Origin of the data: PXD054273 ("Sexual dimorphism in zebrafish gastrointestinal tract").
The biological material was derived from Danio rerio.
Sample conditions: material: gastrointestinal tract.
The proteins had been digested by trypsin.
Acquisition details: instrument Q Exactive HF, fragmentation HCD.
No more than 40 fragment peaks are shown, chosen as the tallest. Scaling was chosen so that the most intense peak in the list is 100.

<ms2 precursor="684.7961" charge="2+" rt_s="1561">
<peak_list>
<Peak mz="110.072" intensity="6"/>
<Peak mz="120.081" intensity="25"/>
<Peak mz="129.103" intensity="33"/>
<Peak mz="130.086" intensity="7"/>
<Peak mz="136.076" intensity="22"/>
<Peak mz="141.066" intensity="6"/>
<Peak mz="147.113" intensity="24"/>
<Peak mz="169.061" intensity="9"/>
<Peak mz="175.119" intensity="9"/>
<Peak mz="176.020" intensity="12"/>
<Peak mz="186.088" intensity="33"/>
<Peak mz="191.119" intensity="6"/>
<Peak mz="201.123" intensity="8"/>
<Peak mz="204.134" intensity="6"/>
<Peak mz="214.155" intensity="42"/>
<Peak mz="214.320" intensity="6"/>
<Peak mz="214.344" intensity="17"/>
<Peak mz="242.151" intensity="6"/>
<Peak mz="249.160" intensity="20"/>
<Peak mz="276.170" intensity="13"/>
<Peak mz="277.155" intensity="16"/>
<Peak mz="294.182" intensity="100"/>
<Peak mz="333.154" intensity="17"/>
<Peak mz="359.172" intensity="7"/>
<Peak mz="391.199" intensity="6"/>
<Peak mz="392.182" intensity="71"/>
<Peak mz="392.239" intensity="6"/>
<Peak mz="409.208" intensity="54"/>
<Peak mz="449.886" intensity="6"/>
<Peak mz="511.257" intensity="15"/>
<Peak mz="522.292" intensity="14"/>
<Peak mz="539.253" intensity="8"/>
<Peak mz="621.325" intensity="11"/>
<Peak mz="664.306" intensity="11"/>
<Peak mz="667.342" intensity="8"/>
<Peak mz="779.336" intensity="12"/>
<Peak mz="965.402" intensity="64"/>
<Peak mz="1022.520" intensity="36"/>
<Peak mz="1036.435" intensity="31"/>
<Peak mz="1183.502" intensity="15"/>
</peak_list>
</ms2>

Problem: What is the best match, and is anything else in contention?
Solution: ANFAGEDC(+57.02)SELR, 99%

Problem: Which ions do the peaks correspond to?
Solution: immonium F at 120.081, b(2)-NH3 at 169.061, y(1) at 175.119, b(2) at 186.088, b(3) at 333.154, y(5) at 664.306, y(6) at 779.336, y(8) at 965.402, y(9) at 1036.435, y(10) at 1183.502